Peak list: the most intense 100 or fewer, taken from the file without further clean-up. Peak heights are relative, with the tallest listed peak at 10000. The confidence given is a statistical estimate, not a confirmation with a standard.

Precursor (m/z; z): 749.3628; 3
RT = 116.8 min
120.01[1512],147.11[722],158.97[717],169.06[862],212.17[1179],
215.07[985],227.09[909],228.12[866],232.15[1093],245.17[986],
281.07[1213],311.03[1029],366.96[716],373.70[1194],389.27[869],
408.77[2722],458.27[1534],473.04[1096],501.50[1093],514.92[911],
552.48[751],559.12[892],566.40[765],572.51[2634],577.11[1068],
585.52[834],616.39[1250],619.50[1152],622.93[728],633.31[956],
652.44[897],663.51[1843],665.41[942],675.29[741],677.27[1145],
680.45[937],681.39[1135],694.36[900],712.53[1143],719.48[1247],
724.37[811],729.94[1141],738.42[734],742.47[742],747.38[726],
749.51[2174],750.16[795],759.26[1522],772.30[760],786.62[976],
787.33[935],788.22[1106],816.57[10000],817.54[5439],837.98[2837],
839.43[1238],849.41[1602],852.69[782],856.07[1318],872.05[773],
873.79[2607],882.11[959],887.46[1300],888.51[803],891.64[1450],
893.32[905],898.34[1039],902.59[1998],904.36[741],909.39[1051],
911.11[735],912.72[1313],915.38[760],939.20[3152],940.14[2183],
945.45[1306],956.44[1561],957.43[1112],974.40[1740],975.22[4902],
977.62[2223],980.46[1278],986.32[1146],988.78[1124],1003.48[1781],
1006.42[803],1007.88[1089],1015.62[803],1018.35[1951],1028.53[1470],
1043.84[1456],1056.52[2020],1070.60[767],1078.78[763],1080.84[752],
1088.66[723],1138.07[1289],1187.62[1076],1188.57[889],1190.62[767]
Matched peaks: y(2) (232.15); y(5) (572.51); y(6) (719.48); y(7) (816.57); y(9) (988.78); y(11) (1190.62); y(16)(2+) (873.79); y(17)(2+) (939.20); y(19)(2+) (1018.35); b(2) (212.17); b(5) (501.50); b(9) (909.39); b(10) (1056.52); b(11) (1187.62); b(13)(2+) (680.45); y(15)(2+) or b(16)(2+) (837.98); b(17)(2+) or y(8) (887.46); imm. F (120.01); y(7) isotope (817.54); b(11) isotope (1188.57)
Peptide: NPSAMAVESFMATAPFVQIGR with a sodium ion in place of a proton (+21.982 Da) (unlocalised), probability 0.90
Protein: Transmembrane protein 43 (TMEM43, Q9BTV4) | Protein positions: 169-189 | Neutral mass: 2245.067 Da

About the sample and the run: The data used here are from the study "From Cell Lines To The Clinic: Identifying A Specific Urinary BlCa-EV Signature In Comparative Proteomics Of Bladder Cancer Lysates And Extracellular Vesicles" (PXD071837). Taxon: Homo sapiens. Digestion enzyme: trypsin. Peptides were fragmented with HCD and the spectra were recorded on Orbitrap Eclipse. MS2 resolution: low (0.5 m/z tolerance).